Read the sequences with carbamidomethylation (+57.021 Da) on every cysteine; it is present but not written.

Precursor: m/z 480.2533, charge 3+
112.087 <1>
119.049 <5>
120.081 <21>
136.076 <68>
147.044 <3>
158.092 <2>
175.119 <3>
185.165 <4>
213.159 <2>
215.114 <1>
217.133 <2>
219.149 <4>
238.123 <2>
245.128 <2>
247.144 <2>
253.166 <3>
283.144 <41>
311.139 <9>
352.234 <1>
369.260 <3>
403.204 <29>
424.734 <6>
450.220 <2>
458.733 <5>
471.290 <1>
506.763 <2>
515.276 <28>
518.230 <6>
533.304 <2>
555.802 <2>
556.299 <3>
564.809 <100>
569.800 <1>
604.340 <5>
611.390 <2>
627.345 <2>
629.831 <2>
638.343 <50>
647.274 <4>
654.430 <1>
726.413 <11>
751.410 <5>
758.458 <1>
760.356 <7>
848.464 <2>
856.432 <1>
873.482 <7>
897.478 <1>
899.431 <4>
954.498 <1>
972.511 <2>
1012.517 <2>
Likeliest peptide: YFVIRIEDGNGR
Certainty: confident, 99%
Calculated monoisotopic mass: 1437.7365 Da
Precursor error: +1.1 ppm
Matched intensity: 85%
Source protein: Adaptin ear-binding coat-associated protein 2 (NECAP2, Q9NVZ3)
Location: 90-101
Measured neutral mass: 1437.738 Da
Order taken from the database: G9-G11
Ion assignments: 112.087 = Imm-R-NH3 | 120.081 = Imm-F | 136.076 = Imm-Y | 158.092 = y1-NH3 | 175.119 = y1 | 185.165 = internal-VI-CO | 213.159 = internal-VI | 215.114 = y2-NH3 | 219.149 = internal-FV-CO | 247.144 = internal-FV | 283.144 = a2 | 311.139 = b2 | 369.260 = internal-VIR | 403.204 = y4 | 450.220 = y8-NH3 2+ | 458.733 = y8 2+ | 506.763 = y9-NH3 2+ | 515.276 = y9 2+ | 518.230 = y5 | 555.802 = y10-H2O 2+ | 556.299 = y10-NH3 2+ | 564.809 = y10 2+ | 629.831 = y11-NH3 2+ | 638.343 = y11 2+ | 647.274 = y6 | 760.356 = y7 | 899.431 = y8-NH3 | 1012.517 = y9-NH3

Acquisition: The sample material stems from Homo sapiens. Cleavage enzyme: trypsin. Fragmentation was carried out by HCD.